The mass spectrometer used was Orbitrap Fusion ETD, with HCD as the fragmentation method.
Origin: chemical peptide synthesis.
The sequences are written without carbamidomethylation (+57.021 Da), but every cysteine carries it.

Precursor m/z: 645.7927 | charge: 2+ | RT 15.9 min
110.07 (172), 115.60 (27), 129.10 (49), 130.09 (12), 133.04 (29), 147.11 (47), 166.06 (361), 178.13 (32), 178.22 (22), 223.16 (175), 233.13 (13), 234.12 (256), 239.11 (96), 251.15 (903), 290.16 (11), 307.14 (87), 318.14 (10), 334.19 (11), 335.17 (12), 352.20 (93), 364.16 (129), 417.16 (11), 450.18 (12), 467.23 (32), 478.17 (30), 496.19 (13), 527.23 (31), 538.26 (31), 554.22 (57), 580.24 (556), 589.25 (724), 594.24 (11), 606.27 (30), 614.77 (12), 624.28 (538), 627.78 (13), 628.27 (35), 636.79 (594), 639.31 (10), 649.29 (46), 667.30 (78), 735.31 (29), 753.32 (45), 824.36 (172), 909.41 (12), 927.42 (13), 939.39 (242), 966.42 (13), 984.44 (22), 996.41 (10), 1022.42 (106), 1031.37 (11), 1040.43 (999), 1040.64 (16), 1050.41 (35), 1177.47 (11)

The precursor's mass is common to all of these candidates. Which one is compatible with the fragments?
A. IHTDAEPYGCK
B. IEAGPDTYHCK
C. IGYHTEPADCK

A, which is IHTDAEPYGCK. The b and y ions that match come to 17 for A, 5 for B and 6 for C.

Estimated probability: 0.99
Assignments: 147.11 [y1]; 307.14 [y2]; 364.16 [y3]; 527.23 [y4]; 624.28 [y5]; 753.32 [y6]; 824.36 [y7]; 939.39 [y8]; 1040.43 [y9]; 589.25 [y10^2]; 251.15 [b2]; 352.20 [b3]; 467.23 [b4]; 538.26 [b5]; 667.30 [b6]; 927.42 [b8]; 984.44 [b9]; 129.10 [y1-H2O]; 130.09 [y1-NH3]; 735.31 [y6-H2O]; 1022.42 [y9-H2O]; 580.24 [y10-H2O^2]; 334.19 [b3-H2O]; 649.29 [b6-H2O]; 909.41 [b8-H2O]; 966.42 [b9-H2O]; 223.16 [a2]; 639.31 [a6]; 636.79 [precursor-H2O^2]; 239.11 [internal HT]; 318.14 [internal PYG]; 417.16 [internal TDAE]; 478.17 [internal PYGC]; 110.07 [immonium H]; 133.04 [immonium C(cam)]